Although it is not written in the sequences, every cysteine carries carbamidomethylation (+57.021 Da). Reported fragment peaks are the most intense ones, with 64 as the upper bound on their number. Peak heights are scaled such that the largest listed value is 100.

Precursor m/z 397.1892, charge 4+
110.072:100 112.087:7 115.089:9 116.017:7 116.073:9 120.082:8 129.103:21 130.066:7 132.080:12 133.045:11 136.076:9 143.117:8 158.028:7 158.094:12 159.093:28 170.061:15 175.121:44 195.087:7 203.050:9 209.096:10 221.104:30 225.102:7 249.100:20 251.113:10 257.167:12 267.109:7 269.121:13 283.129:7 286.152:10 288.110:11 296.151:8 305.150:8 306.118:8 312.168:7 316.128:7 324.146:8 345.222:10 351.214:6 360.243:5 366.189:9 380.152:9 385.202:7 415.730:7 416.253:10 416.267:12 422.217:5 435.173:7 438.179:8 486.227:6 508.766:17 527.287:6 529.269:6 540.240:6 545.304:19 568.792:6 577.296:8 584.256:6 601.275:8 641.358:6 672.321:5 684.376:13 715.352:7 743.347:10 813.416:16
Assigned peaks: 175.12 -> y1+ +R; 345.22 -> y3+ +AV; 416.27 -> y4+ +A; 545.30 -> y5+ +E; 415.73 -> y7++ +ER; 508.77 -> y8++ +W; 577.30 -> y9++ +H; 385.20 -> y9+++; 158.09 -> y1-NH3+; 527.29 -> y5-H2O+; 684.38 -> y6-NH3+; 813.42 -> y7-NH3+; 568.79 -> y9-NH3++; 133.05 -> a1+; 286.15 -> internal ER; 296.15 -> internal HW-CO; 316.13 -> internal WE; 324.15 -> internal HW; 601.28 -> internal WERE; 110.07 -> imm. H; 112.09 -> imm. R-NH3; 159.09 -> imm. W
Peptide candidates:
#1 CSGQHWEREAAVR [0.99]
Calculated monoisotopic mass: 1584.7216 Da
Precursor mass error: +3.9 ppm
Cleavages seen: 7 of 12
Organism: Bos taurus
Observed mass: 1584.728 Da
Stretches of unproven order: C1-Q4, E7-R8, A11-V12

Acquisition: The sample comes from Bos taurus. Proteolysis: trypsin. The instrument was TripleTOF 5600.